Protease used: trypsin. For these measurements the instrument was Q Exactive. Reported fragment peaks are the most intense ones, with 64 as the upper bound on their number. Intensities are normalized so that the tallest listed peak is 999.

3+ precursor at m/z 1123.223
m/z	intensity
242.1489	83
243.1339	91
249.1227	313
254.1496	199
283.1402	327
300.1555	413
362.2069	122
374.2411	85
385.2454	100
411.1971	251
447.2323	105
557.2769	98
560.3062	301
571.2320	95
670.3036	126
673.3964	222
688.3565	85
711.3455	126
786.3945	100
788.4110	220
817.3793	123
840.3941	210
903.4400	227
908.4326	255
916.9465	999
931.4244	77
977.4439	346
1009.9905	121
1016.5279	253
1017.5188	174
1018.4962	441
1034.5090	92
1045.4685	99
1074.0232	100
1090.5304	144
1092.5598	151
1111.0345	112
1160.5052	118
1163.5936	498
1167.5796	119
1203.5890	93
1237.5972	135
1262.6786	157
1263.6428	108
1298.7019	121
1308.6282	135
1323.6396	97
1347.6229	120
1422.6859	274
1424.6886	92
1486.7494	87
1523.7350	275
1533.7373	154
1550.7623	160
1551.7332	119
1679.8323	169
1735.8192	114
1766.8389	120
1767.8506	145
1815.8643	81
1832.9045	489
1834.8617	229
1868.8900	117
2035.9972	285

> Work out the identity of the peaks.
[(447.2323, "y3+ +NWK"), (711.3455, "y5+ +YT"), (840.3941, "y6+ +E"), (977.4439, "y7+ +H"), (1090.5304, "y8+ +I"), (1237.5972, "y9+ +F"), (1308.6282, "y10+ +A"), (1523.7350, "y12+ +SQ"), (1679.8323, "y14+ +GV"), (1766.8389, "y15+ +S"), (2035.9972, "y18+ +PAT"), (1018.4962, "y18++"), (1111.0345, "y20++ +GQ"), (1167.5796, "y21++ +L"), (249.1227, "b2+ +TF"), (362.2069, "b3+ +L"), (1034.5090, "b10+"), (1009.9905, "y18-NH3++"), (1074.0232, "y19-NH3++"), (1422.6859, "y26-H2O++"), (688.3565, "b7-H2O+"), (242.1489, "internal-ALG"), (283.1402, "internal-GQP"), (1767.8506, "y15+ isotope")]

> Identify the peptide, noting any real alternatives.
* TFLSGSLQEALGQPATSGVSQAFIHEYTNWK (very strong)